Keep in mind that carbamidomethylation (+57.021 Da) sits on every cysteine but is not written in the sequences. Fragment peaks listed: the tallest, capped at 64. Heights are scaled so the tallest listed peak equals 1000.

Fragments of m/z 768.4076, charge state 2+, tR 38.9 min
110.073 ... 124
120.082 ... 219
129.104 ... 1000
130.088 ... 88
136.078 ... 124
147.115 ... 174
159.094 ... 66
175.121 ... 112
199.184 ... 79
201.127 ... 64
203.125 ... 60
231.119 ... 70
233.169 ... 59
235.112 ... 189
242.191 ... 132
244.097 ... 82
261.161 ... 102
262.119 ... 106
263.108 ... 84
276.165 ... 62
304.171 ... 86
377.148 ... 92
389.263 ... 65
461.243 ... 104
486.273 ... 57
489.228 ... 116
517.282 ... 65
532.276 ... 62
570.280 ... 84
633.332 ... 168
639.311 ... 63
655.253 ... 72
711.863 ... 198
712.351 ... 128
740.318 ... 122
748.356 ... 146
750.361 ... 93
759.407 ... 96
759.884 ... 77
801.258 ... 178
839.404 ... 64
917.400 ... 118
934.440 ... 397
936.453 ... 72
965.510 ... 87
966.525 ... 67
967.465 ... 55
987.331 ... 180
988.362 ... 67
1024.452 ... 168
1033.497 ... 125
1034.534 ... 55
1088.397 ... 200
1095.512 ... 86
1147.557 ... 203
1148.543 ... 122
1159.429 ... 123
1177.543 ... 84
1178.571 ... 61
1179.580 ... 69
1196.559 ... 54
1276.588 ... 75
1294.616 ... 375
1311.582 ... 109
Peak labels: {"y1": 147.115, "y2": 276.165, "y4": 461.243, "y5": 532.276, "y6": 633.332, "y7": 748.356, "y8": 934.440, "y9": 1033.497, "y10": 1147.557, "y11": 1294.616, "y12 2+": 711.863, "b2": 242.191, "b3": 389.263, "y1-H2O": 129.104, "y1-NH3": 130.088, "y8-NH3": 917.400, "y11-H2O": 1276.588, "y11-NH3 2+": 639.311, "b4-NH3": 486.273, "prec-H2O 2+": 759.407, "prec-NH3 2+": 759.884, "Imm-F": 120.082, "Imm-W": 159.094}
Possible sequences:
#1 IKFNVWDTAGQEK | 0.99
Modified residues: none; Elemental formula: C70H106N18O21; Calculated monoisotopic mass: 1534.7780 Da; Bonds covered: 11 of 12; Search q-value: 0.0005; Protein match: GTP-binding nuclear protein Ran (RAN, P62826); Protein positions: 59-71; Species: Homo sapiens; Termini: one end was not made by the enzyme; Order not shown by the fragments: G10-Q11

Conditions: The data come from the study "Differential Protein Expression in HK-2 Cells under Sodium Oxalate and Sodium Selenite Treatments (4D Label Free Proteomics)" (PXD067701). Taxon: Homo sapiens. Recorded for this sample: strain: HK-2; material: cells. Protease for the digest: trypsin. Instrument: Q Exactive; fragmentation: HCD.